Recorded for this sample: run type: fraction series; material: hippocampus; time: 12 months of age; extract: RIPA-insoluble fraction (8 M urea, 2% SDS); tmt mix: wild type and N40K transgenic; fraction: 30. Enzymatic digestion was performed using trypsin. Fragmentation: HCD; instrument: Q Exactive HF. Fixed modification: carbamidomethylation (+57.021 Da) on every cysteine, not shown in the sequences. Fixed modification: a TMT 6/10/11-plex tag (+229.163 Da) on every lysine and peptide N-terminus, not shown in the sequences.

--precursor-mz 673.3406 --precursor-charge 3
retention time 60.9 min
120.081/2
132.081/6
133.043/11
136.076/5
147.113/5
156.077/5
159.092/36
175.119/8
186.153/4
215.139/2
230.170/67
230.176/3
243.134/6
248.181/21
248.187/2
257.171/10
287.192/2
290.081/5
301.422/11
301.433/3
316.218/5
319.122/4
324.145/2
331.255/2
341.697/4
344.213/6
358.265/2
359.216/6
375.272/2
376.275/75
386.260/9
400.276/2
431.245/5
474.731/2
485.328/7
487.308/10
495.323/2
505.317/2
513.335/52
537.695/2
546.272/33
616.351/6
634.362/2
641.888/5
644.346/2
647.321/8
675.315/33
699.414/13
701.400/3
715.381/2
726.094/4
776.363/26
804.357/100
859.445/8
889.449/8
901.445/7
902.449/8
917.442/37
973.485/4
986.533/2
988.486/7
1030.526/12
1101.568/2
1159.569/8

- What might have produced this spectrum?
  NSDEEILECWHK
Certainty: high, 99%

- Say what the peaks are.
  y1 +K = 376.275, y2 +H = 513.335, y2(2+) = 257.171, y3 +W = 699.414, y4 +C = 859.445, y5 +E = 988.486, y6 +L = 1101.568, b1 +N = 344.213, b2 +S = 431.245, b3 +D = 546.272, b4 +E = 675.315, b5 +E = 804.357, b6 +I = 917.442, b7 +L = 1030.526, b8 +E = 1159.569, y1-H2O = 358.265, y2-H2O = 495.323, y3-NH3(2+) = 341.697, a1 = 316.218, a4 = 647.321, a5 = 776.363, a6 = 889.449, EI-CO internal = 215.139, EI internal = 243.134, EC internal = 290.081, WH internal = 324.145, immonium C(cam) = 133.043, immonium W = 159.092, whole tag = 230.170

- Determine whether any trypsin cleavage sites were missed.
  Missed cleavages: none.

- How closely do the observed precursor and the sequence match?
  Calc. m/z 673.3400, error +0.9 ppm.

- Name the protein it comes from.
  Nesprin-1 (Syne1, Q6ZWR6), residues 2988 to 2999.

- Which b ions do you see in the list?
  b1, b2, b3, b4, b5, b6, b7 and b8.